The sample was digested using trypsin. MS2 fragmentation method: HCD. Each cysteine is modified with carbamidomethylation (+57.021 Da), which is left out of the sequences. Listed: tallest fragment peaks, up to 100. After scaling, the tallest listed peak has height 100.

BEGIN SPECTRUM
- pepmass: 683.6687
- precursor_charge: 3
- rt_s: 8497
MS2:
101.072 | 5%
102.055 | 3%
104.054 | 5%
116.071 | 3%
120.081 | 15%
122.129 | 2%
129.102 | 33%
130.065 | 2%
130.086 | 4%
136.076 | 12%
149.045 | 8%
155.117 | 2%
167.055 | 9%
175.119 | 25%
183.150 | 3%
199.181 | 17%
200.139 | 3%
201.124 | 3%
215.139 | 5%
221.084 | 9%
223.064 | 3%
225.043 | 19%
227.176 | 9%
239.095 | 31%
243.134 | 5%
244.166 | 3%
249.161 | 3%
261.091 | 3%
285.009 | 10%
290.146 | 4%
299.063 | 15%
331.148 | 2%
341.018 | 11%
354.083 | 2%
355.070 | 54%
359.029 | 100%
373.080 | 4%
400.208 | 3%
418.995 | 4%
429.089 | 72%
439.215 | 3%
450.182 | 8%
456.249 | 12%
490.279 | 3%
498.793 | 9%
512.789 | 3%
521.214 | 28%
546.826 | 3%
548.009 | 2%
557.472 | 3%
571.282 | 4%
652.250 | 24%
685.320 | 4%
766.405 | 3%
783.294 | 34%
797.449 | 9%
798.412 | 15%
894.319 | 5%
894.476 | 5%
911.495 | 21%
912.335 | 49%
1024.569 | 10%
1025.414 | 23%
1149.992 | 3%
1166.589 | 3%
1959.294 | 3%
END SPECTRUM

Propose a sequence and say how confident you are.
LIKGEAGQNLLEMMACDR
Reliability: 0.99

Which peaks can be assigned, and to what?
- 101.072: immonium Q
- 102.055: immonium E
- 104.054: immonium M
- 175.119: y1
- 199.181: a2
- 227.176: b2
- 290.146: y2
- 450.182: y3
- 456.249: b9^2+
- 512.789: b10^2+
- 521.214: y4
- 652.250: y5
- 783.294: y6
- 797.449: b8
- 894.319: y7-18
- 894.476: b9-17
- 911.495: b9
- 912.335: y7
- 1024.569: b10
- 1025.414: y8

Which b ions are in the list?
b2, b8, b9 and b10.

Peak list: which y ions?
y1, y2, y3, y4, y5, y6, y7 and y8.

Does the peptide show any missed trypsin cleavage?
Cleavage was missed after K3, for a total of 1.

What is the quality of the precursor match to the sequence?
By calculation the m/z is 683.6690, which means an error of -0.5 ppm.